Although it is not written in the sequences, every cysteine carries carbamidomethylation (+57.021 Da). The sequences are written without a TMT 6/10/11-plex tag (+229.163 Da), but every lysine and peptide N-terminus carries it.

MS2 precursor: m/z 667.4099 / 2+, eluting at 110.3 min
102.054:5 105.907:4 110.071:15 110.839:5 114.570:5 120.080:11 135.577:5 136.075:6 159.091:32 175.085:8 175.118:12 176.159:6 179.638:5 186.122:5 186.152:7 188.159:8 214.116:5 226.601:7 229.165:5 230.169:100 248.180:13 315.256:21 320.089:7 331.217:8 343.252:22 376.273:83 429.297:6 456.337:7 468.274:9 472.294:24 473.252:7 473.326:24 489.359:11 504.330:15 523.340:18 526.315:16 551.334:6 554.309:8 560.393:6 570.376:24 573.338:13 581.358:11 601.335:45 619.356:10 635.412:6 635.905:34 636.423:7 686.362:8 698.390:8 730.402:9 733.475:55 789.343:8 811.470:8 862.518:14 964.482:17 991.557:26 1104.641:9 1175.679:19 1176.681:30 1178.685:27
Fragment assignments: y1 at 376.273; y2 at 523.340; y3 at 636.423; y4 at 733.475; y5 at 862.518; y6 at 991.557; b1 at 343.252; b2 at 472.294; b3 at 601.335; b4 at 698.390; b5 at 811.470; a1 at 315.256; a3 at 573.338; immonium E at 102.054; immonium F at 120.080; cleaved tag at 230.169
ID: IEEPLFK (0.99)
Modifications: only the fixed ones
Precursor error: -0.5 ppm
Bond coverage: 6 of 6
Species: Felis catus

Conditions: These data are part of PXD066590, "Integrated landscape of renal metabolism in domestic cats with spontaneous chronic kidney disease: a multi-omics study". Derived from Felis catus. Sample details: material: kidney cortex. Protein digestion was performed with trypsin. These spectra were measured on Orbitrap Fusion Lumos.